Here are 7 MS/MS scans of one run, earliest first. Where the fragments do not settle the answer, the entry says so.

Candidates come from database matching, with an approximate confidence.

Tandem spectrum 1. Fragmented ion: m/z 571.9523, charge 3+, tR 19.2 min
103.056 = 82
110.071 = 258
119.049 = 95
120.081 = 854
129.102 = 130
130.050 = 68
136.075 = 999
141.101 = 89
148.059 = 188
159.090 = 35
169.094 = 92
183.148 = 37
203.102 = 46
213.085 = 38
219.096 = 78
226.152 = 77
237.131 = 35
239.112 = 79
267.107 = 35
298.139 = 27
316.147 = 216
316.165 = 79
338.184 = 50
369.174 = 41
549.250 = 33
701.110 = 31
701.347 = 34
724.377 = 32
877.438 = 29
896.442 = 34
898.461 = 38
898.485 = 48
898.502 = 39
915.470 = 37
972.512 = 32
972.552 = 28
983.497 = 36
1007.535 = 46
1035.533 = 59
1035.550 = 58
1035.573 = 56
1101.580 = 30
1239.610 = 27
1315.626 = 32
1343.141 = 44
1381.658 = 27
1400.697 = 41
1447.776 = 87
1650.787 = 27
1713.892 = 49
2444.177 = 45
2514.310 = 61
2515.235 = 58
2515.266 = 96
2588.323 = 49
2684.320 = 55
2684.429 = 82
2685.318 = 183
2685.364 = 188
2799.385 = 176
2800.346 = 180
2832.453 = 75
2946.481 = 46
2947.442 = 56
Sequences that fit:
  EAPFSFRSLFGLDDL, probability 0.80
Assignments:
103.056 = 82 "?"
110.071 = 258 "?"
119.049 = 95 "?"
120.081 = 854 "immonium F"
129.102 = 130 "?"
130.050 = 68 "?"
136.075 = 999 "?"
141.101 = 89 "?"
148.059 = 188 "?"
159.090 = 35 "?"
169.094 = 92 "?"
183.148 = 37 "?"
203.102 = 46 "?"
213.085 = 38 "?"
219.096 = 78 "?"
226.152 = 77 "?"
237.131 = 35 "?"
239.112 = 79 "?"
267.107 = 35 "?"
298.139 = 27 "b3"
316.147 = 216 "?"
316.165 = 79 "?"
338.184 = 50 "?"
369.174 = 41 "?"
549.250 = 33 "?"
701.110 = 31 "?"
701.347 = 34 "?"
724.377 = 32 "?"
877.438 = 29 "?"
896.442 = 34 "?"
898.461 = 38 "?"
898.485 = 48 "?"
898.502 = 39 "?"
915.470 = 37 "?"
972.512 = 32 "?"
972.552 = 28 "?"
983.497 = 36 "?"
1007.535 = 46 "a9"
1035.533 = 59 "b9"
1035.550 = 58 "y9"
1035.573 = 56 "?"
1101.580 = 30 "?"
1239.610 = 27 "b11"
1315.626 = 32 "?"
1343.141 = 44 "?"
1381.658 = 27 "?"
1400.697 = 41 "?"
1447.776 = 87 "?"
1650.787 = 27 "?"
1713.892 = 49 "?"
2444.177 = 45 "?"
2514.310 = 61 "?"
2515.235 = 58 "?"
2515.266 = 96 "?"
2588.323 = 49 "?"
2684.320 = 55 "?"
2684.429 = 82 "?"
2685.318 = 183 "?"
2685.364 = 188 "?"
2799.385 = 176 "?"
2800.346 = 180 "?"
2832.453 = 75 "?"
2946.481 = 46 "?"
2947.442 = 56 "?"

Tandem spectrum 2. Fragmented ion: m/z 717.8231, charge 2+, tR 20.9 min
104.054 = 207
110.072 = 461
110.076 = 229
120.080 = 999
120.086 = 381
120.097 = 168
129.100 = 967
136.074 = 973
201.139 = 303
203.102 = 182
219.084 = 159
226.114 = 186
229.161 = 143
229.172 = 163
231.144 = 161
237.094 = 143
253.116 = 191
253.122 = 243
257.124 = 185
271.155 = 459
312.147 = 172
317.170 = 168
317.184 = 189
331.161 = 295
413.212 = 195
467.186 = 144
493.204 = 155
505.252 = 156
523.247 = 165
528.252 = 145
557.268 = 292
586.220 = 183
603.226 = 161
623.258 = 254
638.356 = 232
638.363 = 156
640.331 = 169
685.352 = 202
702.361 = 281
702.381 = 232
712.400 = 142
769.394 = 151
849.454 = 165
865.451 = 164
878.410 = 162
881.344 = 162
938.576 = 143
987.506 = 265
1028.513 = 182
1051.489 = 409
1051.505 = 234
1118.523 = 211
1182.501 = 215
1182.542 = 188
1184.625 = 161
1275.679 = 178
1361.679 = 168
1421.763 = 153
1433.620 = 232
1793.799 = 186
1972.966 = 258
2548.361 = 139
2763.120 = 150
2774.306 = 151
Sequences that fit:
  KM(ox)ALNQFSDMSF, probability 0.90
Assignments:
104.054 = 207 "immonium M"
110.072 = 461 "?"
110.076 = 229 "?"
120.080 = 999 "immonium F"
120.086 = 381 "?"
120.097 = 168 "?"
129.100 = 967 "?"
136.074 = 973 "?"
201.139 = 303 "?"
203.102 = 182 "?"
219.084 = 159 "?"
226.114 = 186 "?"
229.161 = 143 "?"
229.172 = 163 "?"
231.144 = 161 "?"
237.094 = 143 "?"
253.116 = 191 "y2"
253.122 = 243 "?"
257.124 = 185 "?"
271.155 = 459 "?"
312.147 = 172 "?"
317.170 = 168 "?"
317.184 = 189 "?"
331.161 = 295 "?"
413.212 = 195 "?"
467.186 = 144 "?"
493.204 = 155 "?"
505.252 = 156 "?"
523.247 = 165 "?"
528.252 = 145 "?"
557.268 = 292 "b5-NH3"
586.220 = 183 "y5"
603.226 = 161 "?"
623.258 = 254 "?"
638.356 = 232 "?"
638.363 = 156 "b6-CH4SO"
640.331 = 169 "?"
685.352 = 202 "b6-NH3"
702.361 = 281 "b6"
702.381 = 232 "?"
712.400 = 142 "?"
769.394 = 151 "?"
849.454 = 165 "b7"
865.451 = 164 "?"
878.410 = 162 "?"
881.344 = 162 "?"
938.576 = 143 "?"
987.506 = 265 "?"
1028.513 = 182 "?"
1051.489 = 409 "b9"
1051.505 = 234 "?"
1118.523 = 211 "b10-CH4SO"
1182.501 = 215 "?"
1182.542 = 188 "b10"
1184.625 = 161 "?"
1275.679 = 178 "?"
1361.679 = 168 "?"
1421.763 = 153 "?"
1433.620 = 232 "?"
1793.799 = 186 "?"
1972.966 = 258 "?"
2548.361 = 139 "?"
2763.120 = 150 "?"
2774.306 = 151 "?"

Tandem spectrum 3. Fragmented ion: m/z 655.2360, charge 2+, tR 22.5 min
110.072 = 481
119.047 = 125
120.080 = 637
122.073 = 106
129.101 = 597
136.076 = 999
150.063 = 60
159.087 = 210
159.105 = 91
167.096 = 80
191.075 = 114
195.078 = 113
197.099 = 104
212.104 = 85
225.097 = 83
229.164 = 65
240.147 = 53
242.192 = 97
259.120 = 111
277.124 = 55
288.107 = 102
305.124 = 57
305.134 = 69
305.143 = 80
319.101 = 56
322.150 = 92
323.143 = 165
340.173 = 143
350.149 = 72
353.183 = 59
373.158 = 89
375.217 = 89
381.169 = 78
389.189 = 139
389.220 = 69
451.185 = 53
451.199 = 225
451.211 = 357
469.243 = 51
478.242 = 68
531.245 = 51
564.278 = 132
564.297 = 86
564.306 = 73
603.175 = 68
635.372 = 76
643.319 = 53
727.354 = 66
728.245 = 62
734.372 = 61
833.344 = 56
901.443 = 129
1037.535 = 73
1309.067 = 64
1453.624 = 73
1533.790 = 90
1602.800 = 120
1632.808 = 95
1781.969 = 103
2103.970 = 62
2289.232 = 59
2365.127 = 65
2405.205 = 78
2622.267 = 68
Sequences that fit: not identified

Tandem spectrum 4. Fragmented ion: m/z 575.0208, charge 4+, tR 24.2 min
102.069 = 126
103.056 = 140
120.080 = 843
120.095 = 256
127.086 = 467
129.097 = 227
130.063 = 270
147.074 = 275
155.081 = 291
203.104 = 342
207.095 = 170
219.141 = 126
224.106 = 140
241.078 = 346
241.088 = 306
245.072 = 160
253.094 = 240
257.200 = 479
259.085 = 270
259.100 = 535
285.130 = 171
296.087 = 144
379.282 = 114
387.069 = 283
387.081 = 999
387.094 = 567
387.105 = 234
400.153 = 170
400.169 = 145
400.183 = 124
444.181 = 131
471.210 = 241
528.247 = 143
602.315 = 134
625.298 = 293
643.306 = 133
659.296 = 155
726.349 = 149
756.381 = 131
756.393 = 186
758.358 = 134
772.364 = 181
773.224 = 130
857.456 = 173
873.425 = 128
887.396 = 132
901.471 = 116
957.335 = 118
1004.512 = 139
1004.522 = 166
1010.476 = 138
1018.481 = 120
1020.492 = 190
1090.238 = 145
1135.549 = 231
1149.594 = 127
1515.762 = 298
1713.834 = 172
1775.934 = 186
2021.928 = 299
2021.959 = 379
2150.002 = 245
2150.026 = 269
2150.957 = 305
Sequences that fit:
  GPSSDKALTFMKDHFLMDEQ, probability 0.99
Assignments:
102.069 = 126 "?"
103.056 = 140 "?"
120.080 = 843 "immonium F"
120.095 = 256 "?"
127.086 = 467 "a2"
129.097 = 227 "?"
130.063 = 270 "?"
147.074 = 275 "y1"
155.081 = 291 "b2"
203.104 = 342 "?"
207.095 = 170 "?"
219.141 = 126 "?"
224.106 = 140 "b3-H2O"
241.078 = 346 "?"
241.088 = 306 "?"
245.072 = 160 "?"
253.094 = 240 "?"
257.200 = 479 "?"
259.085 = 270 "y2-NH3"
259.100 = 535 "?"
285.130 = 171 "?"
296.087 = 144 "?"
379.282 = 114 "?"
387.069 = 283 "?"
387.081 = 999 "?"
387.094 = 567 "?"
387.105 = 234 "?"
400.153 = 170 "?"
400.169 = 145 "DHF internal"
400.183 = 124 "?"
444.181 = 131 "b5"
471.210 = 241 "?"
528.247 = 143 "?"
602.315 = 134 "?"
625.298 = 293 "b7-H2O"
643.306 = 133 "b7"
659.296 = 155 "?"
726.349 = 149 "?"
756.381 = 131 "?"
756.393 = 186 "b8"
758.358 = 134 "b14^2"
772.364 = 181 "?"
773.224 = 130 "?"
857.456 = 173 "b9"
873.425 = 128 "?"
887.396 = 132 "?"
901.471 = 116 "?"
957.335 = 118 "?"
1004.512 = 139 "b10"
1004.522 = 166 "?"
1010.476 = 138 "?"
1018.481 = 120 "?"
1020.492 = 190 "?"
1090.238 = 145 "?"
1135.549 = 231 "b11"
1149.594 = 127 "?"
1515.762 = 298 "b14"
1713.834 = 172 "?"
1775.934 = 186 "b16"
2021.928 = 299 "?"
2021.959 = 379 "b18"
2150.002 = 245 "?"
2150.026 = 269 "?"
2150.957 = 305 "b19"

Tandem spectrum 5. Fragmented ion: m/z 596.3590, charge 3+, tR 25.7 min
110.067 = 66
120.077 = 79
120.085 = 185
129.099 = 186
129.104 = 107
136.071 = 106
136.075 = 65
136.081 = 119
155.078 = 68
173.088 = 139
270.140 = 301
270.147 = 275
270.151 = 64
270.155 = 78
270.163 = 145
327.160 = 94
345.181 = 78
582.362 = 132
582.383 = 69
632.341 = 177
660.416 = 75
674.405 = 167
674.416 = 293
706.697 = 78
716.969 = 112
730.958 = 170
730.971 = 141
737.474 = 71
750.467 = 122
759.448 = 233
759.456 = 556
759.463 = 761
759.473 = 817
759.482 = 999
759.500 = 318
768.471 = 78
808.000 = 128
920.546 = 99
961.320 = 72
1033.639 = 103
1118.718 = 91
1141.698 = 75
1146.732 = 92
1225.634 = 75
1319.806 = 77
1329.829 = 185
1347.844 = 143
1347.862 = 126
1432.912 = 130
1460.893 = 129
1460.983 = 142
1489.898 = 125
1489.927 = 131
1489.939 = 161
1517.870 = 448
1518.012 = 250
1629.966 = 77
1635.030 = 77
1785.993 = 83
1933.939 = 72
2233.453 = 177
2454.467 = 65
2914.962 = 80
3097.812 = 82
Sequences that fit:
  GVVQALRGRLLPSLGPPG, probability 0.90
Assignments:
110.067 = 66 "?"
120.077 = 79 "?"
120.085 = 185 "?"
129.099 = 186 "?"
129.104 = 107 "a2"
136.071 = 106 "?"
136.075 = 65 "?"
136.081 = 119 "?"
155.078 = 68 "y2-H2O"
173.088 = 139 "y2"
270.140 = 301 "?"
270.147 = 275 "y3"
270.151 = 64 "?"
270.155 = 78 "?"
270.163 = 145 "?"
327.160 = 94 "y4"
345.181 = 78 "?"
582.362 = 132 "b11^2"
582.383 = 69 "?"
632.341 = 177 "?"
660.416 = 75 "?"
674.405 = 167 "?"
674.416 = 293 "b13^2"
706.697 = 78 "?"
716.969 = 112 "?"
730.958 = 170 "b14^2"
730.971 = 141 "?"
737.474 = 71 "?"
750.467 = 122 "b15-H2O^2"
759.448 = 233 "?"
759.456 = 556 "?"
759.463 = 761 "b15^2"
759.473 = 817 "?"
759.482 = 999 "?"
759.500 = 318 "?"
768.471 = 78 "?"
808.000 = 128 "b16^2"
920.546 = 99 "b9-NH3"
961.320 = 72 "?"
1033.639 = 103 "b10-NH3"
1118.718 = 91 "?"
1141.698 = 75 "?"
1146.732 = 92 "b11-NH3"
1225.634 = 75 "?"
1319.806 = 77 "a13"
1329.829 = 185 "b13-H2O"
1347.844 = 143 "b13"
1347.862 = 126 "?"
1432.912 = 130 "a14"
1460.893 = 129 "b14"
1460.983 = 142 "?"
1489.898 = 125 "?"
1489.927 = 131 "a15"
1489.939 = 161 "?"
1517.870 = 448 "b15"
1518.012 = 250 "?"
1629.966 = 77 "?"
1635.030 = 77 "?"
1785.993 = 83 "?"
1933.939 = 72 "?"
2233.453 = 177 "?"
2454.467 = 65 "?"
2914.962 = 80 "?"
3097.812 = 82 "?"

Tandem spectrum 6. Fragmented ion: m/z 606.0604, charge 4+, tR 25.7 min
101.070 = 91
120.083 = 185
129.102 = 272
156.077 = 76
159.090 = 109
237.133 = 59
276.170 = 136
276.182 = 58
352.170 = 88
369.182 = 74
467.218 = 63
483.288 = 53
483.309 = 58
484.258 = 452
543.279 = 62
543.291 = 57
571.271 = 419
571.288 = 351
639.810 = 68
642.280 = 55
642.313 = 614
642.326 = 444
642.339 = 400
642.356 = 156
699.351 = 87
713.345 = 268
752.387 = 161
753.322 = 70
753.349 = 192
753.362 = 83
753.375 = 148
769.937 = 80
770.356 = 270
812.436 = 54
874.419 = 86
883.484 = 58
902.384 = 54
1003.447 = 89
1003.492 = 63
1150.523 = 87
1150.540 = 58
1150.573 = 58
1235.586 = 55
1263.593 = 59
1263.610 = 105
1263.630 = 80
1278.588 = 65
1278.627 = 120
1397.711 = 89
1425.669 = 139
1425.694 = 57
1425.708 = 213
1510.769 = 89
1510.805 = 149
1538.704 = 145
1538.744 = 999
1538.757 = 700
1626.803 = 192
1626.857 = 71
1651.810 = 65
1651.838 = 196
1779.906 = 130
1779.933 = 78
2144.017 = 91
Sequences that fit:
  FKTLDSWRDEFLIQASPRDP, probability 0.90
Assignments:
101.070 = 91 "immonium Q"
120.083 = 185 "immonium F"
129.102 = 272 "?"
156.077 = 76 "?"
159.090 = 109 "immonium W"
237.133 = 59 "b4-NH3^2"
276.170 = 136 "b2"
276.182 = 58 "?"
352.170 = 88 "?"
369.182 = 74 "y3-H2O"
467.218 = 63 "y4-NH3"
483.288 = 53 "?"
483.309 = 58 "?"
484.258 = 452 "y4"
543.279 = 62 "?"
543.291 = 57 "?"
571.271 = 419 "?"
571.288 = 351 "y5"
639.810 = 68 "b10^2"
642.280 = 55 "?"
642.313 = 614 "?"
642.326 = 444 "y6"
642.339 = 400 "?"
642.356 = 156 "?"
699.351 = 87 "?"
713.345 = 268 "b11^2"
752.387 = 161 "y7-H2O"
753.322 = 70 "?"
753.349 = 192 "y7-NH3"
753.362 = 83 "?"
753.375 = 148 "?"
769.937 = 80 "?"
770.356 = 270 "y7"
812.436 = 54 "?"
874.419 = 86 "?"
883.484 = 58 "y8"
902.384 = 54 "?"
1003.447 = 89 "?"
1003.492 = 63 "?"
1150.523 = 87 "?"
1150.540 = 58 "?"
1150.573 = 58 "?"
1235.586 = 55 "?"
1263.593 = 59 "?"
1263.610 = 105 "?"
1263.630 = 80 "?"
1278.588 = 65 "?"
1278.627 = 120 "b10"
1397.711 = 89 "?"
1425.669 = 139 "b11"
1425.694 = 57 "?"
1425.708 = 213 "?"
1510.769 = 89 "a12"
1510.805 = 149 "?"
1538.704 = 145 "?"
1538.744 = 999 "?"
1538.757 = 700 "b12"
1626.803 = 192 "?"
1626.857 = 71 "?"
1651.810 = 65 "?"
1651.838 = 196 "b13"
1779.906 = 130 "b14"
1779.933 = 78 "?"
2144.017 = 91 "?"

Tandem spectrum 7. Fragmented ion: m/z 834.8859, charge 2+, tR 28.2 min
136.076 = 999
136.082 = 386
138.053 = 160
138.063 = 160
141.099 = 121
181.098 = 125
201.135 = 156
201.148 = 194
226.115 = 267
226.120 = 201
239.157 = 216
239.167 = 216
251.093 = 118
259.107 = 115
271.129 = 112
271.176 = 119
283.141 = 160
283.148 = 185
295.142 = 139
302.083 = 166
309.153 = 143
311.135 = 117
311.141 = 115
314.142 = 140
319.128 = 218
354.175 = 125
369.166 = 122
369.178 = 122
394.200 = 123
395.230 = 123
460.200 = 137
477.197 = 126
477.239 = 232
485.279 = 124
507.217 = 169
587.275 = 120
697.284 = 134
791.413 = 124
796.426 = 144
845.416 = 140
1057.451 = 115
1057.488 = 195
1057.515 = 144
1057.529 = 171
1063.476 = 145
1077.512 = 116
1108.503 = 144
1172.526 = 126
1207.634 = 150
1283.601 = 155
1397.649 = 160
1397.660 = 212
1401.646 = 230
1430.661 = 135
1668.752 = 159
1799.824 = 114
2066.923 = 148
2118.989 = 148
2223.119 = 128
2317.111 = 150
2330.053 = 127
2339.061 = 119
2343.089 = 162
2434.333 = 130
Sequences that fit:
  SPSPQDWRDTLFYG, probability 0.90
Assignments:
136.076 = 999 "immonium Y"
136.082 = 386 "?"
138.053 = 160 "?"
138.063 = 160 "?"
141.099 = 121 "?"
181.098 = 125 "?"
201.135 = 156 "?"
201.148 = 194 "?"
226.115 = 267 "?"
226.120 = 201 "?"
239.157 = 216 "?"
239.167 = 216 "?"
251.093 = 118 "?"
259.107 = 115 "?"
271.129 = 112 "?"
271.176 = 119 "?"
283.141 = 160 "?"
283.148 = 185 "?"
295.142 = 139 "?"
302.083 = 166 "?"
309.153 = 143 "?"
311.135 = 117 "?"
311.141 = 115 "?"
314.142 = 140 "?"
319.128 = 218 "?"
354.175 = 125 "?"
369.166 = 122 "?"
369.178 = 122 "b4"
394.200 = 123 "?"
395.230 = 123 "?"
460.200 = 137 "?"
477.197 = 126 "?"
477.239 = 232 "?"
485.279 = 124 "?"
507.217 = 169 "?"
587.275 = 120 "?"
697.284 = 134 "?"
791.413 = 124 "?"
796.426 = 144 "?"
845.416 = 140 "?"
1057.451 = 115 "?"
1057.488 = 195 "?"
1057.515 = 144 "y8"
1057.529 = 171 "?"
1063.476 = 145 "?"
1077.512 = 116 "?"
1108.503 = 144 "?"
1172.526 = 126 "y9"
1207.634 = 150 "?"
1283.601 = 155 "b11"
1397.649 = 160 "y11"
1397.660 = 212 "?"
1401.646 = 230 "?"
1430.661 = 135 "b12"
1668.752 = 159 "precursor"
1799.824 = 114 "?"
2066.923 = 148 "?"
2118.989 = 148 "?"
2223.119 = 128 "?"
2317.111 = 150 "?"
2330.053 = 127 "?"
2339.061 = 119 "?"
2343.089 = 162 "?"
2434.333 = 130 "?"

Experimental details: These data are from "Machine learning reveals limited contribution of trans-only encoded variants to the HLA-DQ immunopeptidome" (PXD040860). Sample: Homo sapiens. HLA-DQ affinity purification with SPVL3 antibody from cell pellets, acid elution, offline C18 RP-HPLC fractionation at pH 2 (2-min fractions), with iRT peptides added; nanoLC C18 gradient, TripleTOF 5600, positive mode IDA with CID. No digest: the peptides were measured without adding a protease. Instrument for these spectra: TripleTOF 5600.